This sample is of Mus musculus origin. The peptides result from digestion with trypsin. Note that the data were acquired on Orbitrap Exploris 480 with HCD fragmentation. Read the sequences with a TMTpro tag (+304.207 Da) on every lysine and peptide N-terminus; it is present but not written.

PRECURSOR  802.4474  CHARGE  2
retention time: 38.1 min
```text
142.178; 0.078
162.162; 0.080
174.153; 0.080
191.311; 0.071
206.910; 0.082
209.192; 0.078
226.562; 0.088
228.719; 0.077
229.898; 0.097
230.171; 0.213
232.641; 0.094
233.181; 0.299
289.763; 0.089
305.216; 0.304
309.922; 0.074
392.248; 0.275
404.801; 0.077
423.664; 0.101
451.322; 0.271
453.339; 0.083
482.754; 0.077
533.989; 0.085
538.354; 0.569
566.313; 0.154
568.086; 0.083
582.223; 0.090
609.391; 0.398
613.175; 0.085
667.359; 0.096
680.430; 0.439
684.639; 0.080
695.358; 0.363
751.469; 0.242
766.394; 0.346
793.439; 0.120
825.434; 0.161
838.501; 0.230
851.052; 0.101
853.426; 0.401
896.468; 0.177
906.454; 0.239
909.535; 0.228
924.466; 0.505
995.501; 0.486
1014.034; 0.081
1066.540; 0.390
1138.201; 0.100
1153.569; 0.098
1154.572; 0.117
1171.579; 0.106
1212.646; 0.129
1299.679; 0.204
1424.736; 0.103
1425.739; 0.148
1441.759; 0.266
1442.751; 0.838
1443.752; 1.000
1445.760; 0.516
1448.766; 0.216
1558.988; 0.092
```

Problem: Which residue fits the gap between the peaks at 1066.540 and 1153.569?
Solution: Observed 87.029, residue mass 87.032, matched to serine (S).

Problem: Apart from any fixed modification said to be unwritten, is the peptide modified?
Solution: No modification to report.

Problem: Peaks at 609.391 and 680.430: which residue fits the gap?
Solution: Between the peaks lies a gap of 71.039, matching alanine (A), for which the residue mass is 71.037.

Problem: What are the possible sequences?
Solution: SSSEASAAASK (99%)

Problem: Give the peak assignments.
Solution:
- 538.35: y2
- 924.47: b7
- 995.50: b8
- 680.43: y4
- 853.43: b6
- 609.39: y3
- 1066.54: b9
- 695.36: b4
- 766.39: b5
- 305.22: cleaved tag
- 392.25: b1
- 451.32: y1
- 751.47: y5
- 906.45: b7-H2O
- 838.50: y6
- 909.54: y7
- 896.47: a7
- 825.43: a6
- 566.31: b3
- 1212.65: y10
- 793.44: precursor-H2O²⁺
- 1154.57: b10+i
- 1153.57: b10
- 667.36: a4

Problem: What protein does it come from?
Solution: IQ motif and SEC7 domain-containing protein 3 (Iqsec3, Q3TES0), residues 613 to 623.

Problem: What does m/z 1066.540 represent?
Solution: The ion b9 gives the peak at m/z 1066.540; it corresponds to the first 9 residues (SSSEASAAA), charge 1+.